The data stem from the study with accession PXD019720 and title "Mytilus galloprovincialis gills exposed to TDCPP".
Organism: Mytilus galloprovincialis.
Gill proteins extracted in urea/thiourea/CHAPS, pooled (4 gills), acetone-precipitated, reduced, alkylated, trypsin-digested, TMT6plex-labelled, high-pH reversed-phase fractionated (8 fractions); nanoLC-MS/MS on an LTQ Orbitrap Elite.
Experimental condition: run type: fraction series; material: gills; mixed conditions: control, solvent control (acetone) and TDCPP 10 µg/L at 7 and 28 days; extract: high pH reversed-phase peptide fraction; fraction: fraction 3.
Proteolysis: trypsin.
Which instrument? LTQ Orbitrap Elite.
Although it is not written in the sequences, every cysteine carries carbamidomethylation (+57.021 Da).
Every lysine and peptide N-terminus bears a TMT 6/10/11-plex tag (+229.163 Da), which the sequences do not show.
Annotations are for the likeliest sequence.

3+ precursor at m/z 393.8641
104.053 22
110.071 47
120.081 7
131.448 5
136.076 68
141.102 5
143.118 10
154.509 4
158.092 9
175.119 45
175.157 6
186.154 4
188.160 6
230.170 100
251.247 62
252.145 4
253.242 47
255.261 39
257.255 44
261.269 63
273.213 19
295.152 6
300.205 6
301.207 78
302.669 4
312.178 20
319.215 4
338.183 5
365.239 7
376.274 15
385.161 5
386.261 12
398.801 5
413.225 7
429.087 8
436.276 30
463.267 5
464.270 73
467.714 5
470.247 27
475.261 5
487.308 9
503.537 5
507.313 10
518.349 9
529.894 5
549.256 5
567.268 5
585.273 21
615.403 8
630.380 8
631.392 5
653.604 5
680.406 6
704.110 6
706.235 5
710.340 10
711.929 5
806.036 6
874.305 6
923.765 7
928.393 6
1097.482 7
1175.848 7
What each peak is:
ion	m/z
y1	175.119
y2	312.178
y3	413.225
y4	470.247
y5	585.273
b1	301.207
b2	464.270
b4	710.340
y1-NH3	158.092
y2-NH3	295.152
y5-H2O	567.268
a1	273.213
a2	436.276
imm M	104.053
imm H	110.071
imm Y	136.076
tag ion	230.170
Peptide: AYMDGTHR (confidence 0.99)
Theoretical neutral mass: 1178.5705 Da
Precursor error: -0.1 ppm
Intensity explained: 53%
Measured neutral mass: 1178.570 Da
Stretches of unproven order: none